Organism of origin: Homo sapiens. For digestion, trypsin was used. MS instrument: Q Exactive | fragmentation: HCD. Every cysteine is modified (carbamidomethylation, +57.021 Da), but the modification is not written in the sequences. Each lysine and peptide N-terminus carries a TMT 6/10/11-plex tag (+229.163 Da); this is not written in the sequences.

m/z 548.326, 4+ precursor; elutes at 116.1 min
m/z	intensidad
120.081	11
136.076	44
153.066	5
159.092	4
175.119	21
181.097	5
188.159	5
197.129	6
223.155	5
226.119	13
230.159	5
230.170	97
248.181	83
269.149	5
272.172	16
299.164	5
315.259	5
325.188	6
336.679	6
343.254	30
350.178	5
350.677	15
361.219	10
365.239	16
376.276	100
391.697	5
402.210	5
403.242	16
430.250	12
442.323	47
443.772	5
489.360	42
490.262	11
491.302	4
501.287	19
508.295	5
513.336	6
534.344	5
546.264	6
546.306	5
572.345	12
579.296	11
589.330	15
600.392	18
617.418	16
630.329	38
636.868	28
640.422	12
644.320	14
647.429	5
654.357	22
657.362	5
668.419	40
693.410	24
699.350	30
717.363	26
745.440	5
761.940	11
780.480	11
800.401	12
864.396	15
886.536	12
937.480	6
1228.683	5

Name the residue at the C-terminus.
Lysine, i.e. K.

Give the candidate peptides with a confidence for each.
* LVPEHIETRPLYHK (firm, 99%)

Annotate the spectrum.
  136.08 imm Y
  230.17 whole tag
  315.26 a(1)
  343.25 b(1)
  376.28 y(1)
  403.24 b(5)^2+
  442.32 b(2)
  443.77 y(5)^2+
  508.30 y(10)^3+
  513.34 y(2)
  572.35 y(7)^2+
  636.87 y(8)^2+
  640.42 a(4)
  668.42 b(4)
  693.41 y(9)^2+
  761.94 y(10)^2+
  886.54 y(5)

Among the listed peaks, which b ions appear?
b1, b2, b4 and b5.